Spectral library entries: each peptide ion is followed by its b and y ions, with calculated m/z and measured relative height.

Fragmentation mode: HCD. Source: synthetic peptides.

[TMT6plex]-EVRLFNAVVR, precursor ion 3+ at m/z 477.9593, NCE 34
175.119 83 y1+
274.187 10 y2+
279.672 1 y5++
307.695 33 b3++
353.206 1 y6++
359.213 37 b1+
364.237 3 b4++
373.256 12 y3+
437.771 5 b5++
444.293 27 y4+
458.281 21 b2+
487.798 4 y8++
494.793 25 b6++
530.311 73 b7++
537.333 87 y9++
558.336 38 y5+
579.845 100 b8++
629.379 44 b9++
705.404 19 y6+
818.488 12 y7+
1059.615 2 b7+
1158.683 2 b8+

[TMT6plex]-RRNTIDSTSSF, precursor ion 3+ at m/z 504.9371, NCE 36
166.086 93 y1+
253.118 29 y2+
271.690 3 b2++
328.711 3 b3++
379.235 1 b4++
386.271 2 b1+
435.777 5 b5++
493.291 100 b6++
536.807 14 b7++
587.331 15 b8++
630.847 16 b9++
674.363 4 b10++

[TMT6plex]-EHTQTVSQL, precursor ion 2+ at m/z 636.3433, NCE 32
132.102 2 y1+
260.160 18 y2+
347.193 27 y3+
359.213 7 b1+
363.193 43 b4++
413.716 100 b5++
446.261 2 y4+
463.251 36 b6++
496.272 23 b2+
506.767 43 b7++
570.796 16 b8++
597.319 23 b3+
725.378 30 b4+
826.426 39 b5+
925.494 43 b6+
1012.526 21 b7+

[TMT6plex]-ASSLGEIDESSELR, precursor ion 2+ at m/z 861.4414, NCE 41
175.119 100 y1+
288.203 92 y2+
301.207 52 b1+
388.239 38 b2+
417.246 8 y3+
475.271 53 b3+
504.278 9 y4+
588.355 31 b4+
591.310 36 y5+
645.377 34 b5+
720.352 67 y6+
774.419 74 b6+
835.379 7 y7+
887.504 10 b7+
948.463 10 y8+
1002.531 25 b8+
1077.506 2 y9+
1131.573 5 b9+
1134.527 9 y10+
1218.605 2 b10+
1247.611 4 y11+
1305.637 1 b11+
1334.643 4 y12+
1421.675 6 y13+
1434.680 1 b12+

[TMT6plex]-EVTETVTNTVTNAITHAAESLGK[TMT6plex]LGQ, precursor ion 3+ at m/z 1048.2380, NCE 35
359.213 27 b1+
458.281 20 b2+
559.329 7 b3+
670.380 47 y11++
674.440 12 y4+
688.371 29 b4+
720.904 22 y12++
731.461 56 y5+
777.446 5 y13++
789.419 40 b5+
812.965 11 y14++
844.545 26 y6+
888.488 79 b6+
920.510 16 y16++
931.577 64 y7+
971.010 21 b16++
989.535 46 b7+
1006.529 36 b17++
1020.568 9 y18++
1042.047 16 b18++
1060.620 44 y8+
1103.578 28 b8+
1106.568 22 b19++
1128.113 7 y20++
1131.657 100 y9+
1150.084 7 b20++
1202.694 97 y10+
1204.626 34 b9+
1303.694 32 b10+
1339.753 60 y11+
1404.742 15 b11+
1440.801 51 y12+
1518.785 12 b12+
1553.885 14 y13+
1589.822 16 b13+
1702.906 7 b14+
1840.013 7 y16+

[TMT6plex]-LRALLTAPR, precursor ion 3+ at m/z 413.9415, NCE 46
175.119 100 y1+
250.181 77 b2++
272.172 55 y2+
285.700 23 b3++
343.209 26 y3+
343.254 53 b1+
398.784 17 b5++
444.257 75 y4+
449.308 13 b6++
499.355 8 b2+
557.341 38 y5+
570.393 6 b3+
670.425 15 y6+
683.477 11 b4+
741.462 19 y7+
796.561 4 b5+

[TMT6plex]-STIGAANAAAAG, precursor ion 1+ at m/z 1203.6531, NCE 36
317.202 35 b1+
418.250 86 b2+
531.334 57 b3+
588.355 91 b4+
659.393 100 b5+
730.430 61 b6+
844.473 97 b7+
915.510 62 b8+
986.547 40 b9+
1057.584 18 b10+
1128.621 4 b11+

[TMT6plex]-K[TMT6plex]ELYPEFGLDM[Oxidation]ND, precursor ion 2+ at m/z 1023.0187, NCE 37
134.045 2 y1+
248.088 29 y2+
395.123 20 y3+
510.150 5 y4+
587.428 57 b1+
609.860 92 b6++
683.395 30 b7++
711.905 49 b8++
716.471 100 b2+
768.447 6 b9++
825.961 29 b10++
827.324 1 y7+
829.555 87 b3+
992.618 82 b4+
1053.419 1 y9+
1089.671 1 b5+
1218.714 18 b6+
1365.782 5 b7+
1422.803 7 b8+

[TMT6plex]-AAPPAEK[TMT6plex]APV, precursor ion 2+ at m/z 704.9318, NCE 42
215.139 14 y2+
286.176 1 y3+
301.207 100 b1+
372.244 89 b2+
469.297 8 b3+
470.787 4 y7++
519.313 11 y8++
562.347 23 b7++
597.866 12 b8++
637.387 5 b5+
643.434 11 y4+
766.430 9 b6+
772.477 5 y5+
843.514 5 y6+
940.567 14 y7+
1037.619 24 y8+
1108.656 4 y9+

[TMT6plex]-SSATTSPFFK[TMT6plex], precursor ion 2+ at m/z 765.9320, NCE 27
317.202 36 b1+
376.276 55 y1+
404.234 25 b2+
475.271 42 b3+
523.344 31 y2+
576.319 32 b4+
670.413 5 y3+
677.367 38 b5+
764.399 66 b6+
767.465 100 y4+
854.497 29 y5+
955.545 20 y6+
1008.520 11 b8+
1056.593 16 y7+
1127.630 9 y8+
1155.588 12 b9+
1214.662 12 y9+